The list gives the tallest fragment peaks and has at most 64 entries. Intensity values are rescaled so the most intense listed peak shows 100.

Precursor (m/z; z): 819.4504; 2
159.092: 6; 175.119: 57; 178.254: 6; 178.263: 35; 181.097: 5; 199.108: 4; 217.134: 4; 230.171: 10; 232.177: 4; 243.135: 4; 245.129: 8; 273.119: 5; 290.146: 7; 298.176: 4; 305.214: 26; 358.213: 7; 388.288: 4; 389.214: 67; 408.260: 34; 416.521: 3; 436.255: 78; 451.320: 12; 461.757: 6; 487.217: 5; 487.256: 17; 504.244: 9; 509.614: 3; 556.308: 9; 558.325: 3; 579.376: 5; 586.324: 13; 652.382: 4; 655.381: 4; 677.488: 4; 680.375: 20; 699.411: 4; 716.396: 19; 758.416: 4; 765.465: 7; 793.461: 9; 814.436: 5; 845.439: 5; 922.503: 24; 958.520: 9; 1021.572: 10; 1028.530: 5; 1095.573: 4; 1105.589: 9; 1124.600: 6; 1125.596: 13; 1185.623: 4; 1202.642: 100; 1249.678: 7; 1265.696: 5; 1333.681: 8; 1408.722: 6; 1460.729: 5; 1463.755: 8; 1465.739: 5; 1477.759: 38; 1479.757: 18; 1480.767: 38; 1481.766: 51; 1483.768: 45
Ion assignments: 175.119 y1+ +R, 290.146 y2+ +D, 389.214 y3+ +V, 504.244 y4+ +D, 716.396 y6+ +VI, 845.439 y7+ +E, 958.520 y8+ +L, 1105.589 y9+ +F, 1202.642 y10+ +P, 436.255 b1+ +(tmtpro)-M, 680.375 b3+ +PF, 793.461 b4+ +L, 922.503 b5+ +E, 1021.572 b6+ +V, 1249.678 b8+ +ID, 273.119 y2-NH3+, 487.217 y4-NH3+, 1185.623 y10-NH3+, 408.260 a1+, 652.382 a3+, 765.465 a4+, 217.134 internal PF-CO, 243.135 internal LE, 245.129 internal PF, 358.213 internal PFL, 487.256 internal PFLE, 586.324 internal PFLEV, 699.411 internal PFLEVI, 305.214 whole tag
Peptide: (tmtpro)-MPFLEVIDVDR - secure, 99%
Modifications: a TMTpro tag on the N-terminus; From protein: Leucine-rich repeat-containing protein 10 (Lrrc10, Q8K3W2); Protein positions: 189-199; Stretches of unproven order: none

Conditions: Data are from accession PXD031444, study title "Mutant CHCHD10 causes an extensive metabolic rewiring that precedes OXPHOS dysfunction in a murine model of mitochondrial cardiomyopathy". Organism of origin: Mus musculus. Experimental condition: material: heart. The protease here was trypsin. Which instrument and fragmentation? Orbitrap Fusion Lumos and HCD.